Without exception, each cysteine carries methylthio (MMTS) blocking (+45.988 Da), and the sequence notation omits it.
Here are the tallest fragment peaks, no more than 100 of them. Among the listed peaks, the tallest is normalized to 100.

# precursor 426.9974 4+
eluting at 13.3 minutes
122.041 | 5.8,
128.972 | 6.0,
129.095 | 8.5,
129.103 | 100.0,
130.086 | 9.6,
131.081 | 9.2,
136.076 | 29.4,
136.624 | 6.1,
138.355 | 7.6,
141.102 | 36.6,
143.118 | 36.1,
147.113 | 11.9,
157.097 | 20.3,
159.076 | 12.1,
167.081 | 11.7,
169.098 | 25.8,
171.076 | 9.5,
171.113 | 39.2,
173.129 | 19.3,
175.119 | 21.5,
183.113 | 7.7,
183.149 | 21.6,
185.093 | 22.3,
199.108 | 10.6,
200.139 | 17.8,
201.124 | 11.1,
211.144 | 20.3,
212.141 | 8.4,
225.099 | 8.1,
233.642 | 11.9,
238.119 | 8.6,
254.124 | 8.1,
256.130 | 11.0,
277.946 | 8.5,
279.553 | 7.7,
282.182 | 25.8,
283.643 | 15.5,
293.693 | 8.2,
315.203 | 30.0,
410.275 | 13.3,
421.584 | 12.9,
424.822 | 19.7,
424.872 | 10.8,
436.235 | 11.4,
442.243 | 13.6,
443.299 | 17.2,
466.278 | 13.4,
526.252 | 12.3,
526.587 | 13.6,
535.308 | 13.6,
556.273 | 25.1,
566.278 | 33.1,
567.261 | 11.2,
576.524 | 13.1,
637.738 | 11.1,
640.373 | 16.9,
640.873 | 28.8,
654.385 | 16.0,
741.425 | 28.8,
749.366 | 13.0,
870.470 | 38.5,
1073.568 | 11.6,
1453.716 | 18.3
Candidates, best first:
1. VASPAPLAKPTNDKPAK, 90%
PTMs: none
Formula: C76H129N21O23
Calculated monoisotopic mass: 1703.9570 Da
Precursor mass error: +2.0 ppm
Intensity explained: 38%
Bond coverage: 7 of 16
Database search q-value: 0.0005
Fragment matches: y1-H2O at 129.103 | y1-NH3 at 130.086 | a2 at 143.118 | y1 at 147.113 | b2 at 171.113 | y2-H2O at 200.139 | y2-NH3 at 201.124 | internal-ASP-H2O at 238.119 | internal-ASP at 256.130 | internal-APL at 282.182 | y3 at 315.203 | internal-PLAK at 410.275 | y4 at 443.299 | y10++ at 535.308 | internal-PTNDK at 556.273 | y12++ at 640.373 | y8 at 870.470

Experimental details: This one is from Diaphorina citri. Protease: trypsin. Mass spectrometer: Q Exactive.